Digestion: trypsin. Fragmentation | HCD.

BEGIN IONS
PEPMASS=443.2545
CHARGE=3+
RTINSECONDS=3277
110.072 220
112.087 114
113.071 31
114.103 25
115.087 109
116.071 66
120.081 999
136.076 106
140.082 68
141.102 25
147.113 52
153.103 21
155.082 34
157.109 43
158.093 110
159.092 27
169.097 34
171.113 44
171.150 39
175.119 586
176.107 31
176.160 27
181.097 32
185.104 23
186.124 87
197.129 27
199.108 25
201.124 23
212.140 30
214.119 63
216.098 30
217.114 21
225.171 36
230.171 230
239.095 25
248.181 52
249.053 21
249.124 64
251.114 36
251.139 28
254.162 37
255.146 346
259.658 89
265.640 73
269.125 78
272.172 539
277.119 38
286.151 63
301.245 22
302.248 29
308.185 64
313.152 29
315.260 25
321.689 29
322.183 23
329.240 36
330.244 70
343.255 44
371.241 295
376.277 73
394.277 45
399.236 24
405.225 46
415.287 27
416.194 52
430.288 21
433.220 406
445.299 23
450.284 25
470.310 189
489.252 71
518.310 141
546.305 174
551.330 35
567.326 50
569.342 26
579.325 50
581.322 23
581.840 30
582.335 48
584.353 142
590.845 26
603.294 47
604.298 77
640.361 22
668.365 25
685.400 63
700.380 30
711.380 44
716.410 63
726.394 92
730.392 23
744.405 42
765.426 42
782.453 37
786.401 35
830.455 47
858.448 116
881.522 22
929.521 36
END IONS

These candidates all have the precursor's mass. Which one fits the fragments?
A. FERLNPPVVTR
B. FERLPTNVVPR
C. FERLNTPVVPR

B. The matched b and y ions number 7 for A, 16 for B and 12 for C.

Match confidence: almost certain
Peak identities: 175.12 = y1 | 272.17 = y2 | 371.24 = y3 | 186.12 = y3++ | 470.31 = y4 | 584.35 = y5 | 685.40 = y6 | 782.45 = y7 | 590.85 = y10++ | 277.12 = b2 | 433.22 = b3 | 217.11 = b3++ | 546.31 = b4 | 322.18 = b5++ | 744.41 = b6 | 858.45 = b7 | 157.11 = y1-H2O | 158.09 = y1-NH3 | 254.16 = y2-H2O | 255.15 = y2-NH3 | 567.33 = y5-NH3 | 765.43 = y7-NH3 | 581.84 = y10-H2O++ | 582.34 = y10-NH3++ | 416.19 = b3-NH3 | 726.39 = b6-H2O | 249.12 = a2 | 405.23 = a3 | 518.31 = a4 | 716.41 = a6 | 830.46 = a7 | 171.11 = int PT-CO | 181.10 = int PT-H2O | 197.13 = int VP | 199.11 = int PT | 214.12 = int NV | 216.10 = int TN | 286.15 = int ER | 313.15 = int PTN | 399.24 = int ERL | 112.09 = Imm-R-NH3 | 120.08 = Imm-F